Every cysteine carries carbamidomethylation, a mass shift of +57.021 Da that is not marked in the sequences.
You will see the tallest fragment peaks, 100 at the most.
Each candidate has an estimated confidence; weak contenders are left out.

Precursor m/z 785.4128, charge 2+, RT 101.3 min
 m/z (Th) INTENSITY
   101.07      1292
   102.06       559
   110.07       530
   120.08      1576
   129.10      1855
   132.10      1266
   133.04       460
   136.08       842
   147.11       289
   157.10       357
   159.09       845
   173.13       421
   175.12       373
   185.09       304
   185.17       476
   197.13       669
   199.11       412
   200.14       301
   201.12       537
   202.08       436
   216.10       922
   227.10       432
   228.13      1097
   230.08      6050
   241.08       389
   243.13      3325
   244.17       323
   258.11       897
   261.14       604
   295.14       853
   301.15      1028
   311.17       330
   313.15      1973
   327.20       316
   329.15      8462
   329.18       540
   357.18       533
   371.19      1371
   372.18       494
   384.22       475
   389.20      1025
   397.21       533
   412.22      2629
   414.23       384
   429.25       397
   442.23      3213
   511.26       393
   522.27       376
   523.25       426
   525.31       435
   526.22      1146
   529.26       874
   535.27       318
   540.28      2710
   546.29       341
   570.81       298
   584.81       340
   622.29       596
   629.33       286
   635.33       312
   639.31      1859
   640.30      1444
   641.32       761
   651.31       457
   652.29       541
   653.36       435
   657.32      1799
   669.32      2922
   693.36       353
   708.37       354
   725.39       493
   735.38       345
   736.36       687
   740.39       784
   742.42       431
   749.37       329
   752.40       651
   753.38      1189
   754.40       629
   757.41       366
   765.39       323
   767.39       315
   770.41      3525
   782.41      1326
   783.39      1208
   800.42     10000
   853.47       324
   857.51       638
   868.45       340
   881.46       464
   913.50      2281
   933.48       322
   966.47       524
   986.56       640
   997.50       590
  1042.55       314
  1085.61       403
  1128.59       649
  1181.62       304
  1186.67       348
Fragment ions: 132.10 = y1 | 261.14 = y2 | 389.20 = y3 | 800.42 = y7 | 913.50 = y8 | 1128.59 = y10 | 230.08 = b2 | 329.15 = b3 | 442.23 = b4 | 529.26 = b5 | 657.32 = b6 | 770.41 = b7 | 1181.62 = b11 | 243.13 = y2-H2O | 371.19 = y3-H2O | 372.18 = y3-NH3 | 782.41 = y7-H2O | 783.39 = y7-NH3 | 511.26 = b5-H2O | 639.31 = b6-H2O | 640.30 = b6-NH3 | 752.40 = b7-H2O | 753.38 = b7-NH3 | 202.08 = a2 | 301.15 = a3 | 414.23 = a4 | 157.10 = int PS-CO | 173.13 = int IS-CO | 185.09 = int PS | 200.14 = int QV-CO | 201.12 = int IS | 216.10 = int SQ | 228.13 = int QV | 258.11 = int QE | 295.14 = int PSQ-H2O | 311.17 = int ISQ-H2O | 313.15 = int PSQ | 327.20 = int NVI | 329.18 = int ISQ | 357.18 = int VQE | 412.22 = int PSQV | 540.28 = int PSQVQ | 669.32 = int PSQVQE | 101.07 = immonium Q | 102.06 = immonium E
ID: DNVISQIPSQVQEL 0.99
Formula: C67H112N18O25
Calculated monoisotopic mass: 1568.8046 Da
Bond coverage: 9 of 13
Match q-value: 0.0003
Termini: one end was not made by the enzyme

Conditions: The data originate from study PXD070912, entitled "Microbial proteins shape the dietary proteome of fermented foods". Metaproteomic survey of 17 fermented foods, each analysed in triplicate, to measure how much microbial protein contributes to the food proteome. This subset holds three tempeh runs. Experimental condition: material: tempeh; extract: SDS lysate, S-Trap tryptic peptides. Proteolytic enzyme: trypsin. The mass spectrometer used was Orbitrap Exploris 480, with HCD as the fragmentation method.